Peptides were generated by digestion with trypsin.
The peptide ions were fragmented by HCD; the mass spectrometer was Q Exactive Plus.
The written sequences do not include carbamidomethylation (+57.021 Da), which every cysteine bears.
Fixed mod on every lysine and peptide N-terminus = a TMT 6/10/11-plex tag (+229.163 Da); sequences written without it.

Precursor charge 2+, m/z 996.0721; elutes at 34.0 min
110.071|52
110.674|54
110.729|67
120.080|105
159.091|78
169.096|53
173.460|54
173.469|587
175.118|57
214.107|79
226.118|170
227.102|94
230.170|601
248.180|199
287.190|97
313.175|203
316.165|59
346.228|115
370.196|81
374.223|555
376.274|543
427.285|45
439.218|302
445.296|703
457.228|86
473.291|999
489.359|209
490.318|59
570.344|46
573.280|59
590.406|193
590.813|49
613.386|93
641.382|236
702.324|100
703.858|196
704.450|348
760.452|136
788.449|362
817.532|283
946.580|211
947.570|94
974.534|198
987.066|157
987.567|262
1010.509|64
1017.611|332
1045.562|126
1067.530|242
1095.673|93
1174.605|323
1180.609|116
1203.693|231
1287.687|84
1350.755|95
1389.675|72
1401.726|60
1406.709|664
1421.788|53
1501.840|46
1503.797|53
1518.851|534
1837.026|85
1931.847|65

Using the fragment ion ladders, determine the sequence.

Neutral mass 1990.130 Da (precursor m/z 996.0721, 2+).

From a start of water plus a proton (19.018), the y ions read from the C-terminal end:
y1 376.274: +357.256 = K(+229.16)
y2 489.359: +113.085 = L/I
y3 590.406: +101.047 = T
y4 704.450: +114.044 = N
y5 817.532: +113.082 = L/I
y6 946.580: +129.048 = E
y7 1017.611: +71.031 = A
y8 1203.693: +186.082 = W
y9 1350.755: +147.062 = F
y10 1421.788: +71.033 = A
y11 1518.851: +97.063 = P
From the final y ion to the full peptide (MH+): 472.29 = perhaps R + S, after taking off the terminal +229.16 (order unknown)

Take a proton (1.007) as the start and read the b series from the N-terminus:
b1 287.190: +286.183 = G with the terminal +229.16
b2 374.223: +87.033 = S
b3 473.291: +99.068 = V
b4 570.344: +97.053 = P
b5 641.382: +71.038 = A
b6 788.449: +147.067 = F
b7 974.534: +186.085 = W
b8 1045.562: +71.028 = A
b9 1174.605: +129.043 = E
b10 1287.687: +113.082 = L/I
b11 1401.726: +114.039 = N
Spacing between the final b ion and MH+ minus water: 571.40 = a stretch of undetermined residues

The match is GSVPAFWAEINTLK (calculated mass 1990.129 Da). These steps cannot tell L from I.

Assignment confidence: 99%
Ion assignments: imm(F) 120.080, imm(W) 159.091, internal PA 169.096, tag ion 230.170, b1 287.190, internal PAF 316.165, a2 346.228, b2 374.223, y1 376.274, a3 445.296, b3 473.291, y2 489.359, b4 570.344, internal PAFWA 573.280, y3 590.406, a5 613.386, b5 641.382, internal PAFWAE 702.324, y4 704.450, a6 760.452, b6 788.449, y5 817.532, y6 946.580, b7 974.534, parent-H2O++ 987.066, parent-NH3++ 987.567, y7 1017.611, b8 1045.562, b9 1174.605, y8 1203.693, b10 1287.687, y9 1350.755, b11 1401.726, y10 1421.788, y11 1518.851